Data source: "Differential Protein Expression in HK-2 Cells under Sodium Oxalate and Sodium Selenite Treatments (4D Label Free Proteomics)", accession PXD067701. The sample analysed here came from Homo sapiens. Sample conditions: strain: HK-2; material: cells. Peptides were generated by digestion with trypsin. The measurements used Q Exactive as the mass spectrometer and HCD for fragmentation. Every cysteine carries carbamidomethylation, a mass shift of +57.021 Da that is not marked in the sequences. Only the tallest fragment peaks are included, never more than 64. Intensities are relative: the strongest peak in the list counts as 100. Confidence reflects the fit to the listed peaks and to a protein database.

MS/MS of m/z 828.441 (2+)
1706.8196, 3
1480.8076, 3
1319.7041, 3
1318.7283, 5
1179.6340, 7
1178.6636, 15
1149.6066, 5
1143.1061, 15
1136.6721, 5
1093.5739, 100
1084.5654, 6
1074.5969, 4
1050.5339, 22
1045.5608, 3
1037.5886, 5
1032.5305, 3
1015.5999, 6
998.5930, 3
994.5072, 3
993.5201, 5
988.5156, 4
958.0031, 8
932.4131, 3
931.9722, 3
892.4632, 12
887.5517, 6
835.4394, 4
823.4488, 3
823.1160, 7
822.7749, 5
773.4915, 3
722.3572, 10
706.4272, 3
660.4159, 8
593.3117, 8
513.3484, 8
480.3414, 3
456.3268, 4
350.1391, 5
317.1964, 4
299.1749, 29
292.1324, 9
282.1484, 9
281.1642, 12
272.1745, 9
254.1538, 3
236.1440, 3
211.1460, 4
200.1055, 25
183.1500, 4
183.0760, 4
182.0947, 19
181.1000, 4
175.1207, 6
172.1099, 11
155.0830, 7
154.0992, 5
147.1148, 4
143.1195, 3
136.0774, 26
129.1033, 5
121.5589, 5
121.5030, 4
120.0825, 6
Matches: {"DAYQYQNIFGPLVK": "98%"}
Modified residues: none | Chemical formula: C78H114N18O22 | Intensity explained: 18% | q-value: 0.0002 | Organism: Homo sapiens | Termini: one end was not made by the enzyme | Residues the ladder does not order: D1-Y3, P11-V13
Fragment annotation: 147.11 (y1 +K), 456.33 (y4 +PLV), 513.35 (y5 +G), 660.42 (y6 +F), 773.49 (y7 +I), 887.55 (y8 +N), 1015.60 (y9 +Q), 1178.66 (y10 +Y), 350.14 (b3 +DAY), 129.10 (y1-H2O), 998.59 (y9-NH3), 120.08 (Imm-F), 136.08 (Imm-Y)